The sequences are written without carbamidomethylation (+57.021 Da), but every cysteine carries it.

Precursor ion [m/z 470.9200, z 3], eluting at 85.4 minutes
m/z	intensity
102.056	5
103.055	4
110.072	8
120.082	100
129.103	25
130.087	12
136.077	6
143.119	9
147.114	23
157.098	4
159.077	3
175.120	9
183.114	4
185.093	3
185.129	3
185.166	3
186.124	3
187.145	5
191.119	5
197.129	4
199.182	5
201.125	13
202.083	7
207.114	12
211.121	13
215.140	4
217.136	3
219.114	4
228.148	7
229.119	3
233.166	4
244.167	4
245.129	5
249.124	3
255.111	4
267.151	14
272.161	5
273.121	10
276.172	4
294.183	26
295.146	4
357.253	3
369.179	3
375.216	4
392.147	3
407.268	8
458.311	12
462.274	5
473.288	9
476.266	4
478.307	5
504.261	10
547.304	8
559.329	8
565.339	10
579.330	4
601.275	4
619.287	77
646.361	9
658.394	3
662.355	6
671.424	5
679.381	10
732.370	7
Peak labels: F immonium 120.082; b5+ 619.287; y2+ 294.183; y1-H2O+ 129.103; y1+ 147.114; b2-NH3+ 211.121; internal-DI-CO 201.125; y1-NH3+ 130.087; y5+ 565.339; y6+ 679.381; internal-NSA 273.121; b4+ 504.261; y3+ 407.268; b2+ 228.148; internal-NS 202.083; b6+ 732.370; y6-NH3+ 662.355; y4+ 478.307; E immonium 102.056; internal-SAL 272.161; y2-H2O+ 276.172; a4+ 476.266; b5-H2O+ 601.275; b3+ 375.216; internal-NSA-H2O 255.111; internal-SA 159.077; internal-DI 229.119; internal-AL 185.129; internal-FED 392.147
Putative peptide: ARFEDINSALFK - very strong, 99%
Formula: C64H99N17O19
Monoisotopic mass: 1409.7303 Da
Precursor mass error: +5.6 ppm
Cleavages seen: 10 of 11
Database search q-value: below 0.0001
Species: Candida albicans
Observed mass: 1409.738 Da

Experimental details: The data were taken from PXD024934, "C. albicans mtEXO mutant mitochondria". Source species: Candida albicans. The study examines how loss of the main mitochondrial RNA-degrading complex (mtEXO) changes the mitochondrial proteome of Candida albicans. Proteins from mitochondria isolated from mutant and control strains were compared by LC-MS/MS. The sample: material: isolated mitochondria; extract: FASP trypsin digest. Peptides were produced with trypsin as the protease. Which instrument and fragmentation? LTQ Orbitrap Elite and HCD.